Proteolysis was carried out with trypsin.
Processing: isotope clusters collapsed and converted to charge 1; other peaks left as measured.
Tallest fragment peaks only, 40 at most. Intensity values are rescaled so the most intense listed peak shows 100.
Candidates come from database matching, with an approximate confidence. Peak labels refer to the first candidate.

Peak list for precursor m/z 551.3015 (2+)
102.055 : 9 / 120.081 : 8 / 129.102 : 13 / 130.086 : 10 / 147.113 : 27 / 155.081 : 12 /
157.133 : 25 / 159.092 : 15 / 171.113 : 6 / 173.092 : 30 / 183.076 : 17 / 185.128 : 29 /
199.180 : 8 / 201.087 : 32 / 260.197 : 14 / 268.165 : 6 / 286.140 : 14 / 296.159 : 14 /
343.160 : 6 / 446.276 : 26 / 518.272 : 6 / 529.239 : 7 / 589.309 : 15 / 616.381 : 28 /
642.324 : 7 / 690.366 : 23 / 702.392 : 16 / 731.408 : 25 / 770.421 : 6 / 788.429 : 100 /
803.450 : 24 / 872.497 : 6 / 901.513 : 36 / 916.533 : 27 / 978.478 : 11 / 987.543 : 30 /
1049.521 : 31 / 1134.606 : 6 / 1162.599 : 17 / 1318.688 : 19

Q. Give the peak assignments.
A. 147.113 (y1 +K), 260.197 (y2 +L), 446.276 (y3 +W), 616.381 (y5 +GI), 731.408 (y6 +D), 788.429 (y7 +G), 901.513 (y8 +L), 201.087 (b2 +EA), 129.102 (y1-H2O), 130.086 (y1-NH3), 770.421 (y7-H2O), 183.076 (b2-H2O), 296.159 (b3-H2O), 102.055 (a1), 173.092 (a2), 157.133 (internal AL-CO), 171.113 (internal LG), 185.128 (internal AL), 286.140 (internal LGD), 343.160 (internal LGDG), 159.092 (imm. W)

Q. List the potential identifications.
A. EALGDGIWLK - high, 99%

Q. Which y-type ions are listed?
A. y1, y2, y3, y5, y6, y7 and y8.